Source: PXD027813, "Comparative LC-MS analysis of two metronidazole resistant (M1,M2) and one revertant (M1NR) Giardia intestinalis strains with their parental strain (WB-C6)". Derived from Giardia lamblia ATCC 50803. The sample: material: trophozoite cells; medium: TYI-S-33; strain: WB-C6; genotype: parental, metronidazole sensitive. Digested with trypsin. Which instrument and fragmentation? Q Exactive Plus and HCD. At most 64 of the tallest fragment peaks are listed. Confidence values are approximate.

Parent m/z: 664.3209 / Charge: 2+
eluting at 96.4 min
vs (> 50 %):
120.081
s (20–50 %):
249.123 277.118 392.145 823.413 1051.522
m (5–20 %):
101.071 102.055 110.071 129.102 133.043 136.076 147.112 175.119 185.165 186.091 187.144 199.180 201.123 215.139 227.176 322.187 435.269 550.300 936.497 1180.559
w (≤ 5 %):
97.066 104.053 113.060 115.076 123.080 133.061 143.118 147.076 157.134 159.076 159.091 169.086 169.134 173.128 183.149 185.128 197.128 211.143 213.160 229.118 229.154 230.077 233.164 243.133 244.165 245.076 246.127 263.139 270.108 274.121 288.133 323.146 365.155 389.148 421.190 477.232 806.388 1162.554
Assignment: FEDLC(+57.02)IDLFR
Reliability: secure
Other candidates: none close
Calculated mass: 1326.6278 Da | Precursor error: -0.4 ppm | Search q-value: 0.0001 | Protein's organism: Giardia intestinalis | Measured neutral mass: 1326.627 Da
Identified fragments:
102.06 → immonium E
120.08 → immonium F
133.04 → immonium C(cam)
175.12 → y1
201.12 → int DL-CO
229.12 → int DL
245.08 → int ED
246.13 → int LC(+57.02)-CO
249.12 → a2
274.12 → int LC(+57.02)
277.12 → b2
322.19 → y2
389.15 → int DLC(+57.02)
392.15 → b3
435.27 → y3
550.30 → y4
806.39 → y6-NH3
823.41 → y6
936.50 → y7
1051.52 → y8
1162.55 → y9-H2O
1180.56 → y9